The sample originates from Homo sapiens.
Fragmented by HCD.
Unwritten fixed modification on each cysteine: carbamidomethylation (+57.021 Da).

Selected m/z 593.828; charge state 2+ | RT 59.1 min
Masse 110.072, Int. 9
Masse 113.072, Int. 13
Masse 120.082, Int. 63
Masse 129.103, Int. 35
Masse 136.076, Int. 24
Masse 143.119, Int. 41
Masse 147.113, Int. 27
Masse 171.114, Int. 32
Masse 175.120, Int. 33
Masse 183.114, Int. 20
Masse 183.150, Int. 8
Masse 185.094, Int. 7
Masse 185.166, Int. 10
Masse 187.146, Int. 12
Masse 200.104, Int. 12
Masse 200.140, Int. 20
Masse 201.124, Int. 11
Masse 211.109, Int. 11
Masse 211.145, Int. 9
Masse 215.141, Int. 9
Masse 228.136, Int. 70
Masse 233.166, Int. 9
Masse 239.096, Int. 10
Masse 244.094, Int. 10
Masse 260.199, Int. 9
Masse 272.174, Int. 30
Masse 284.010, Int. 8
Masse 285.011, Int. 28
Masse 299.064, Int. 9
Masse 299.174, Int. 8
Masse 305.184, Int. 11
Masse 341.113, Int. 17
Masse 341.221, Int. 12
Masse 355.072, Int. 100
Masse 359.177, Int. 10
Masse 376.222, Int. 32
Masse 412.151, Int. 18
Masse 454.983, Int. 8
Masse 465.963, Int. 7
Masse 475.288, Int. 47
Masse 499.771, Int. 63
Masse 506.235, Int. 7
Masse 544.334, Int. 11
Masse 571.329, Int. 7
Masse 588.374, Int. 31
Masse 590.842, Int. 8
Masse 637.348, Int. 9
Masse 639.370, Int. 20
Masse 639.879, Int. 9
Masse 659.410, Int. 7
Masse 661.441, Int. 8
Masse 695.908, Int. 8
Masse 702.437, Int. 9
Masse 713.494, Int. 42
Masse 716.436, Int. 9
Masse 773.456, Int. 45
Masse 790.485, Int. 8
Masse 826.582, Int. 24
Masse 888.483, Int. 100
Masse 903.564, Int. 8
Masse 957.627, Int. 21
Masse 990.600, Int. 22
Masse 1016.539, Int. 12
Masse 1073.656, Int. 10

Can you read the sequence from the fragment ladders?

The precursor ion at m/z 593.828 carries charge 2+, so its neutral mass is 1185.641 Da.

y-ion series, C-terminus onward, starting at 19.018 (water plus a proton):
y1 147.113: +128.095 = K
y3 305.184: +158.071 = perhaps A + S, or G + T (order unknown)
y4 376.222: +71.038 = A
y5 475.288: +99.066 = V
y6 588.374: +113.086 = L/I
y7 659.410: +71.036 = A
y8 716.436: +57.026 = G
y9 773.456: +57.020 = G
y10 888.483: +115.027 = D
y11 1016.539: +128.056 = Q
From the last y ion up to MH+: 170.11 = perhaps A + V, or G + L/I (order unknown)

b ions read from the N-terminal end; the starting point is a proton (1.007):
b2 171.114: +170.107 = perhaps A + V, or G + L/I (order unknown)
b3 299.174: +128.060 = Q

These steps get as far as [170.107 Da]QDGGALVA[158.071 Da]K, leaving the gaps open. Leu and Ile weigh the same, so both are written L.

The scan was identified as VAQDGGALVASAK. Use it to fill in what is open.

170.107 = VA (calculated 170.106)
158.071 = SA (calculated 158.069)
Its calculated mass is 1185.635 Da, and the precursor gives 1185.641.

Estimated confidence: 0.99
Explained peaks:
147.113 → y1 +K
305.184 → y3 +SA
376.222 → y4 +A
475.288 → y5 +V
588.374 → y6 +L
659.410 → y7 +A
716.436 → y8 +G
773.456 → y9 +G
888.483 → y10 +D
1016.539 → y11 +Q
171.114 → b2 +VA
299.174 → b3 +Q
129.103 → y1-H2O
200.140 → y2-H2O
201.124 → y2-NH3
499.771 → y11-H2O^2
143.119 → a2
341.221 → GALV internal